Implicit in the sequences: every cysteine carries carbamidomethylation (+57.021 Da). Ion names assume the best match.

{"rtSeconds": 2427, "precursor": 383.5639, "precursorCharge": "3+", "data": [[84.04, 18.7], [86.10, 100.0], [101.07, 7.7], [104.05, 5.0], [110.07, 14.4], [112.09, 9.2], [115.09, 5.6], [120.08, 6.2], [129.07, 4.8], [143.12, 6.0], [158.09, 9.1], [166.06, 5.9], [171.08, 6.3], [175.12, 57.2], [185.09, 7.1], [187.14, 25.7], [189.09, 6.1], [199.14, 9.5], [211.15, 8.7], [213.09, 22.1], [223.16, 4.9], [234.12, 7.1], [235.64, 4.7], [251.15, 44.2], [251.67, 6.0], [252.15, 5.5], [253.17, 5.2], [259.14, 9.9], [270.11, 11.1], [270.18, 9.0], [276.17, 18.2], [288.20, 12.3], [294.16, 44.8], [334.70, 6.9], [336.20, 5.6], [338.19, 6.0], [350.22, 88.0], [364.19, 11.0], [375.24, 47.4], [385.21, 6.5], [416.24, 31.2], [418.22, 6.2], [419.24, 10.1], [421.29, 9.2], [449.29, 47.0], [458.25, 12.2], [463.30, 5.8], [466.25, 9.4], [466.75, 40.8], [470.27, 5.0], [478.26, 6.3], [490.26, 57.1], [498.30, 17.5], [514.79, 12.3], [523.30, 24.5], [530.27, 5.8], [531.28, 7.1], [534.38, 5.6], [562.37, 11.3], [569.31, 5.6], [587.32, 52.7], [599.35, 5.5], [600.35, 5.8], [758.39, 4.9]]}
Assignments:
- Imm-L/I, 86.10
- Imm-H, 110.07
- Imm-R-17, 112.09
- y1-17, 158.09
- y1, 175.12
- int. PD-28, 185.09
- int. VV, 199.14
- int. PD, 213.09
- a2, 223.16
- y2-17, 259.14
- y2, 276.17
- y5^2, 294.16
- int. HVV, 336.20
- b3, 350.22
- y3, 375.24
- a4, 421.29
- b4, 449.29
- y4, 490.26
- a5, 534.38
- b5, 562.37
- y5-18, 569.31
- y5, 587.32
Peptide: LHVVIPDVTR (99%)
Modifications: none | Monoisotopic mass: 1147.6713 Da | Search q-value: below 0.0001 | From protein: Type II/type IV pathway secretion protein (FRAAL1319, Q0RR43) | Taxon: Frankia alni | Observed mass: 1147.670 Da

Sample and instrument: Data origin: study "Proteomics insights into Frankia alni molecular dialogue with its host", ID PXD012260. The sample was obtained from Frankia alni ACN14a. Sample details: strain: ACN14a. Protease for the digest: trypsin. Which instrument? Q Exactive.